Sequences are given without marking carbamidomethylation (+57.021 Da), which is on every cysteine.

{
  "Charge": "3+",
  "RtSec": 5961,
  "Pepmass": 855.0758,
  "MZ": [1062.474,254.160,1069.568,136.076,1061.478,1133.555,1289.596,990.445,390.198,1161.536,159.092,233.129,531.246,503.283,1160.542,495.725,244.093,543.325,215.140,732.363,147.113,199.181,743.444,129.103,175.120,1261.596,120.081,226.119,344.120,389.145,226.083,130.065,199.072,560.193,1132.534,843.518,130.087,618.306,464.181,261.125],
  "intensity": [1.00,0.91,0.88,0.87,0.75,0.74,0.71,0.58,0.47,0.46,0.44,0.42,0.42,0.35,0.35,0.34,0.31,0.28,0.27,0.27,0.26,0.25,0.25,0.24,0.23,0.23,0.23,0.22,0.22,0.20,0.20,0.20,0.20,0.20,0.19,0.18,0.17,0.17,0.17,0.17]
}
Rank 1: RPHFSYSDAVEIVSENNDLNEK
Posterior probability: 0.99
Next best: none close
Molecular formula: C110H167N31O40 | Monoisotopic mass: 2562.1987 Da | Precursor error: +2.7 ppm | Backbone bonds with an ion: 12 of 21 | Taxon: Proteus mirabilis | Neutral mass: 2562.206 Da | Residues whose order the peaks leave open: R1-P2, H3-D8, S14-N16, N20-E21
Fragment matches: {"120.081": "imm. F", "129.103": "y1-H2O", "130.065": "y2-NH3++", "130.087": "y1-NH3", "136.076": "imm. Y", "147.113": "y1", "226.083": "EN-H2O internal", "244.093": "EN internal", "254.160": "b2", "344.120": "NND internal", "390.198": "y3", "495.725": "b8++", "503.283": "y4", "531.246": "b9++", "618.306": "y5", "732.363": "y6", "990.445": "b8", "1061.478": "b9", "1062.474": "y9", "1160.542": "b10", "1161.536": "y10", "1261.596": "a11", "1289.596": "b11"}

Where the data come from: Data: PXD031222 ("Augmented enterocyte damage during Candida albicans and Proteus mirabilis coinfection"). Species listed for the study: Candida albicans and Proteus mirabilis HI4320. The study asks why coinfection of enterocytes with Candida albicans and Proteus mirabilis causes more host cell damage than either microbe alone. For proteomics, P. mirabilis was grown in plain cell culture medium (KBM) or in Candida-conditioned KBM (CCM) for 5 h. Bacterial pellets (proteome) and supernatants (secretome) were analysed to compare hemolysin HpmA abundance. Cleaved with trypsin. Acquisition instrument: Q Exactive HF.